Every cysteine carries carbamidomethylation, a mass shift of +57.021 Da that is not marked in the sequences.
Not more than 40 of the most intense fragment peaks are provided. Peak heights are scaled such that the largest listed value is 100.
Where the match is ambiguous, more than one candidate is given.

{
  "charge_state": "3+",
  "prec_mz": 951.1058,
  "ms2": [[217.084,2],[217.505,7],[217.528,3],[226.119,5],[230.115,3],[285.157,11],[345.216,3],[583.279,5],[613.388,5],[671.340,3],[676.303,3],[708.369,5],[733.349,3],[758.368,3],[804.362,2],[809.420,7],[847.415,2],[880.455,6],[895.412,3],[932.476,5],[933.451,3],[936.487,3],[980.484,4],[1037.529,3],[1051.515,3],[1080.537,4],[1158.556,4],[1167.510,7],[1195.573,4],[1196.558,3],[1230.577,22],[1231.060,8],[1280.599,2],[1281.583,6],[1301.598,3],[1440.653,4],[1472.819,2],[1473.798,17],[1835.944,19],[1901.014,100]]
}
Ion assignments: b6-NH3 (676.303), y5 (708.369), b7-NH3 (804.362), y6 (809.420), y7 (880.455), y9 (1080.537), y10 (1195.573), y12 (1440.653)
Best hit: VGFFNQQYADQLNMDEAATEYLQR
Estimated confidence: 90%
Lower-ranked matches: none in contention
PTMs: none
Chemical formula: C125H183N33O42S
Monoisotopic mass: 2850.2919 Da
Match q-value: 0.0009
From protein: ATP-binding cassette sub-family F member 1 (abcf1, Q6NV15)
Protein positions: 722-745
Taxon: Danio rerio
Neutral mass: 2850.296 Da
Order not fixed by the main ion series: V1-L12, N13-M14, E16-A17, E20-R24

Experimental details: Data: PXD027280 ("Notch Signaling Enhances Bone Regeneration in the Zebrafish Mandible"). The sample under study is from Danio rerio. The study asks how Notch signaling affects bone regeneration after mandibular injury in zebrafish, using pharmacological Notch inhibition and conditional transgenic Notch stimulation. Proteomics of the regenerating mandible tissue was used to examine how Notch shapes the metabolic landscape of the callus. Sample conditions: material: regenerating mandible tissue. Cleavage enzyme: trypsin. Data were collected on Q Exactive HF. Fragment peaks have been charge-reduced to 1+ wherever their charge could be determined.